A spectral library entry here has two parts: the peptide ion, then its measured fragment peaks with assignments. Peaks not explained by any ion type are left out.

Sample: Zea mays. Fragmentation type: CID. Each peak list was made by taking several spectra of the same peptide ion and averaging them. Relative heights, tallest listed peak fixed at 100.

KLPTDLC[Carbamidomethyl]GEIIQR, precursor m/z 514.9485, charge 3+
(1014.481,27) (b9)
(988.512,6) (y8)
(885.440,13) (b8)
(875.425,24) (y7)
(828.417,9) (b7)
(715.398,100) (y6)
(697.392,15) (y6-H2O)
(668.387,24) (b6)
(658.377,25) (y5)
(651.365,10) (b6-NH3)
(651.320,14) (y11²⁺)
(644.252,7) (int(PTDLC[Carbamidomethyl]G))
(640.391,19) (a6)
(587.242,11) (int(PTDLC[Carbamidomethyl]))
(555.307,56) (b5)
(538.275,7) (b5-NH3)
(529.337,64) (y4)
(416.254,44) (y3)
(314.130,26) (int(PTD))
(303.172,16) (y2)
P(correct): 99%